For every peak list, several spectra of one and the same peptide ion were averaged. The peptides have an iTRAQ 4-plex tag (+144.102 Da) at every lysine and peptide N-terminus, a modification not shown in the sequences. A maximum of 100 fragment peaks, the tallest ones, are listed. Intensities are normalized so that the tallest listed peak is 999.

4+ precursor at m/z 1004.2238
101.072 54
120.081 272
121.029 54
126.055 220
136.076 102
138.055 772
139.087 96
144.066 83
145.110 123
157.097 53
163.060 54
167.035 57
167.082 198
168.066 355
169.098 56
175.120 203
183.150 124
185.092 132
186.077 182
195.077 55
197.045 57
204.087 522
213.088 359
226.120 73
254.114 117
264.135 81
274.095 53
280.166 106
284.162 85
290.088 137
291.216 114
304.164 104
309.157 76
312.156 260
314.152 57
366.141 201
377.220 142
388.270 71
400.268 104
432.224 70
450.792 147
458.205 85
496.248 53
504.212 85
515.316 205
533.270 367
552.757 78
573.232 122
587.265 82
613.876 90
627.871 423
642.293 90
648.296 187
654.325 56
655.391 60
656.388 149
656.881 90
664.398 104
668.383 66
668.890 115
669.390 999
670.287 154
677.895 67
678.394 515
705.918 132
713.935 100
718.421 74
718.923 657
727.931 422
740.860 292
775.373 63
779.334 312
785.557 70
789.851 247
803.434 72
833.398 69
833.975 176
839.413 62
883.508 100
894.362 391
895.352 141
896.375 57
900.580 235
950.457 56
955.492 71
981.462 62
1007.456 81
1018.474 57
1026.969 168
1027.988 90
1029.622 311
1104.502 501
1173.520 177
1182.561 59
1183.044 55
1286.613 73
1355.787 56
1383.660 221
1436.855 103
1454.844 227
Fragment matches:
175.120  y1 +R
304.164  y2 +E
432.224  y3 +Q
533.270  y4 +T
648.296  y5 +D
779.334  y6 +M
894.362  y7 +D
1007.456  y8 +I
1104.502  y9 +P
552.757  y9 2+
789.851  y13 2+
400.268  b3 +LAA
785.557  b5 +LK
900.580  b6 +D
450.792  b6 2+
1029.622  b7 +E
515.316  b7 2+
627.871  b9 2+ +PQ
1355.787  b10 +T
678.394  b10 2+
1454.844  b11 +V
727.931  b11 2+
833.975  b13 2+ +PD
883.508  b14 2+ +V
1173.520  y10-H3PO4
587.265  y10-H3PO4 2+
1286.613  y11-H3PO4
1383.660  y12-H3PO4
740.860  y13-H3PO4 2+
669.390  b10-H2O 2+
1436.855  b11-H2O
718.923  b11-H2O 2+
157.097  PS-CO internal
167.082  PS-H2O internal
185.092  PS internal
213.088  PD internal
226.120  PQ internal
284.162  VPS internal
312.156  VPD internal
496.248  PDVPS internal
504.212  PSFGD internal
101.072  Q immonium
120.081  F immonium
145.110  intact tag
895.352  y7 M+1
Best match: LAALKDEPQTVPDVPSFGDS(ph)PPLS(ph)PIDMDTQER 0.80 / LAALKDEPQTVPDVPS(ph)FGDSPPLS(ph)PIDMDTQER 0.20
Too few site-determining ions to place the modification firmly.
From protein: Transcription factor JunD (Jund, P15066)
Location: 230-262
Taxon: Mus musculus

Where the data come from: Biological source: Mus musculus. Fragmentation = HCD.